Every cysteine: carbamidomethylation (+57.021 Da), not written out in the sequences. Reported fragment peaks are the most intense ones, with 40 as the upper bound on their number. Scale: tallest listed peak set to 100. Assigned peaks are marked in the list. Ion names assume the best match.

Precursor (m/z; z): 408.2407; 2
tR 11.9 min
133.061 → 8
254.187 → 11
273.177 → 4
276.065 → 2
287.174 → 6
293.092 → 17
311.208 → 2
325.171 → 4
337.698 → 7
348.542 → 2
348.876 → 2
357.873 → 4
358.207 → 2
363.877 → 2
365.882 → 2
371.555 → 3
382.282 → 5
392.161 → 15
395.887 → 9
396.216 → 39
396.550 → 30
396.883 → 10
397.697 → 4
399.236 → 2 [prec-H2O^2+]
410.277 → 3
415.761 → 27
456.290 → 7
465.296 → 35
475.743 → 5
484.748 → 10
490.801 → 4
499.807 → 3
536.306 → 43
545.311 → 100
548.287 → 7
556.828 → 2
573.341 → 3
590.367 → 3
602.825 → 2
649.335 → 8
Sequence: IAQTINR
Confidence: tentative
Measured neutral mass: 814.467 Da

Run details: The sample was obtained from Staphylococcus aureus. Experimental condition: strain: USA300 JE2; material: cells; medium: tryptic soy agar with 100 mM MgCl2; time: 24 h growth; extract: streptavidin enrichment of probe-labelled proteins. enzyme=trypsin. Acquisition details: instrument LTQ Orbitrap, fragmentation CID.